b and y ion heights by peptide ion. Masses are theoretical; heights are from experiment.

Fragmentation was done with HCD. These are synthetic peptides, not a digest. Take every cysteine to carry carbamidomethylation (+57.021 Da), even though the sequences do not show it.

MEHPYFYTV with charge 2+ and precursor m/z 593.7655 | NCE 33
1069.445/3 (b8);
968.397/38 (b7);
805.334/94 (b6);
658.265/40 (b5);
535.226/2 (b8(2+));
495.202/7 (b4);
398.149/100 (b3);
329.636/2 (b5(2+));
261.090/4 (b2);
219.134/85 (y2);
118.086/50 (y1);
110.071/38 (imm. H)

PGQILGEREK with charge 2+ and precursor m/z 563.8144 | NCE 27
1029.569/25 (y9);
972.547/8 (y8);
844.489/42 (y7);
731.405/92 (y6);
618.321/100 (y5);
515.288/33 (y9(2+));
509.308/25 (b5);
490.762/8 (b9(2+));
486.777/25 (y8(2+));
432.257/17 (y3);
396.224/50 (b4);
283.140/92 (b3);
155.081/8 (b2);
147.113/8 (y1)

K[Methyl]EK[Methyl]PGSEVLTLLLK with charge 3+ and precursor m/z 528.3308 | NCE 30
1210.704/10 (b11);
883.488/5 (b8);
799.565/4 (y7);
784.420/5 (b7);
720.937/12 (y13(2+));
718.940/13 (b13(2+));
700.497/18 (y6);
662.398/61 (b12(2+));
656.416/4 (y12(2+));
605.856/100 (b11(2+));
587.413/16 (y5);
549.314/88 (b10(2+));
498.790/31 (b9(2+));
486.365/4 (y4);
442.248/18 (b8(2+));
414.271/4 (b3);
392.714/28 (b7(2+));
260.197/34 (y2);
187.144/3 (y3(2+));
147.113/47 (y1)